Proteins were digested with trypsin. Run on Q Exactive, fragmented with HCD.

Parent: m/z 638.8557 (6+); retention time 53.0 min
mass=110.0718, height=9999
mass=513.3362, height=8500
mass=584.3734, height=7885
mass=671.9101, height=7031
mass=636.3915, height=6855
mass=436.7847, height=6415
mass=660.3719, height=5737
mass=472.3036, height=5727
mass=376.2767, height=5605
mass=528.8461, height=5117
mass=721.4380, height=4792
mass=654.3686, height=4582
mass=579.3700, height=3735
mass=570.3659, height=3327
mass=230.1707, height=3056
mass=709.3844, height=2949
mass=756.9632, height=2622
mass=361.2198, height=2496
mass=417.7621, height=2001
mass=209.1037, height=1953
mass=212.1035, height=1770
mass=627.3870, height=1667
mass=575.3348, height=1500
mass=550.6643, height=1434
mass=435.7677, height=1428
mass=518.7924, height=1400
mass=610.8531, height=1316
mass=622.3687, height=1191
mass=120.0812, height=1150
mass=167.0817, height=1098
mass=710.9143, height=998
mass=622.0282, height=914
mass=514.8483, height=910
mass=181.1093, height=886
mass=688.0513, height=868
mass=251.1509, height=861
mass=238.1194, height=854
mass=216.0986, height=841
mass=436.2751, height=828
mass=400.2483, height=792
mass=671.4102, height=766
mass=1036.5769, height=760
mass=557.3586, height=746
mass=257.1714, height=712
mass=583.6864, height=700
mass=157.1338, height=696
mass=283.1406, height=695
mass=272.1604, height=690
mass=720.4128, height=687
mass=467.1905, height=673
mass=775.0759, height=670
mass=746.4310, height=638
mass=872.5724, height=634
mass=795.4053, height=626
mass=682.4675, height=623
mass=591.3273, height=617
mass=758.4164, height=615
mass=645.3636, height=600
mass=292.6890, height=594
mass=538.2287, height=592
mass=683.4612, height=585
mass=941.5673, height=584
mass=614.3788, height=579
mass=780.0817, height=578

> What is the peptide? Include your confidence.
1) (tmt)-K(tmt)VADALTNAVAHVDDM(ox)PNALSALSDLHAHK(tmt), probability 98%

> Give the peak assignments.
immonium H = 110.0718 | internal AH-CO = 181.1093 | internal AH = 209.1037 | internal PN = 212.1035 | internal TN = 216.0986 | whole tag = 230.1707 | internal LH = 251.1509 | y2++ = 257.1714 | internal ALS = 272.1604 | internal PNA = 283.1406 | y3++ = 292.6890 | y4++ = 361.2198 | y1 = 376.2767 | y5++ = 417.7621 | b4++ = 436.7847 | internal HVDD = 467.1905 | b5++ = 472.3036 | y2 = 513.3362 | y7++ = 518.7924 | b6++ = 528.8461 | b12+++ = 550.6643 | b7-H2O++ = 570.3659 | y8++ = 575.3348 | b7++ = 579.3700 | b13+++ = 583.6864 | y3 = 584.3734 | y9++ = 610.8531 | b14+++ = 622.0282 | b8-H2O++ = 627.3870 | b8++ = 636.3915 | y10-H2O++ = 645.3636 | y10++ = 654.3686 | b15+++ = 660.3719 | b9++ = 671.9101 | b16+++ = 709.3844 | y11++ = 710.9143 | y4 = 721.4380 | y12++ = 746.4310 | b11++ = 756.9632 | y7 = 1036.5769

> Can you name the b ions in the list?
b4, b5, b6, b7, b8, b9, b11, b12, b13, b14, b15 and b16.

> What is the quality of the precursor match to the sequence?
The theoretical m/z is 638.8508, which gives an error of +7.7 ppm.

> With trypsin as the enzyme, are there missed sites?
Cleavage was missed after K1, for a total of 1.

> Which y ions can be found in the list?
y1, y2, y3, y4, y5, y7, y8, y9, y10, y11 and y12.